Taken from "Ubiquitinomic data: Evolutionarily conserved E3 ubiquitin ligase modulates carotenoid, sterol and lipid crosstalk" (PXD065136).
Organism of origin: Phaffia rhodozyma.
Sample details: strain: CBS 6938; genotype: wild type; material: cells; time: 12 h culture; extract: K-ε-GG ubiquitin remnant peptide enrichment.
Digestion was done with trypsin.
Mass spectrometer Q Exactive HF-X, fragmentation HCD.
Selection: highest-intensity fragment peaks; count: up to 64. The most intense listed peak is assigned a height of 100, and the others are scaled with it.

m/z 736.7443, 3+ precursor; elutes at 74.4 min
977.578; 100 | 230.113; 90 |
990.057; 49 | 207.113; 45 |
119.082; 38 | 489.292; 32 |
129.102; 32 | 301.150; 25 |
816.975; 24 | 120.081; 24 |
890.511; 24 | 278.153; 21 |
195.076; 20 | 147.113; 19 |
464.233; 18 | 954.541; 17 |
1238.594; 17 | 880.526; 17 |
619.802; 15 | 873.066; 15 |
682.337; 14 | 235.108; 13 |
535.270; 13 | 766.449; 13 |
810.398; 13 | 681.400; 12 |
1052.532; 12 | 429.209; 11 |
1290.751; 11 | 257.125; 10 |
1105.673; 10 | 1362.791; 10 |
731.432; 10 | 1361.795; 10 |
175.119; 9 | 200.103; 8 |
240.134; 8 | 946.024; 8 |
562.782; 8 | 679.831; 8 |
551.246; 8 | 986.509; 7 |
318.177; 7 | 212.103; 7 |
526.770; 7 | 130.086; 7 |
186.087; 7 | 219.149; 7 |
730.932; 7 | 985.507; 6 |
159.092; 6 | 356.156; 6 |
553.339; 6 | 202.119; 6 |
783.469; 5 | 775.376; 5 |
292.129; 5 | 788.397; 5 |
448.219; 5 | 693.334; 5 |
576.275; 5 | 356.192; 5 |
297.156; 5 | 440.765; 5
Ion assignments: 175.119 = y1; 783.469 = y7; 880.526 = y8; 440.765 = y8^2; 977.578 = y9; 489.292 = y9^2; 1105.673 = y10; 553.339 = y10^2; 1290.751 = y12; 1361.795 = y13; 681.400 = y13^2; 730.932 = y14^2; 766.449 = y15^2; 816.975 = y16^2; 890.511 = y17^2; 954.541 = y18^2; 990.057 = y19^2; 230.113 = b2; 301.150 = b3; 429.209 = b4; 576.275 = b5; 946.024 = y18-NH3^2; 212.103 = b2-H2O; 202.119 = a2; 186.087 = internal GQ; 200.103 = internal QA; 257.125 = internal AGQ; 356.192 = internal VAGQ; 448.219 = internal AQFT; 120.081 = imm. F; 731.432 = y14^2 iso1; 1362.791 = y13 iso1
Shortlist:
- TQAQFTAVAGQKPPGPVEIIR: 99%
PTMs: none | Formula: C99H162N28O29 | Calculated monoisotopic mass: 2207.2063 Da | Error: +2.2 ppm | Bonds covered: 13 of 20 | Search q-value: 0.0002 | Protein match: Mitochondrial tricarboxylate transporter (A0A0F7SFK5) | Protein's organism: Phaffia rhodozyma | Residues the ladder does not order: T1-Q2, G10-Q11, G15-I20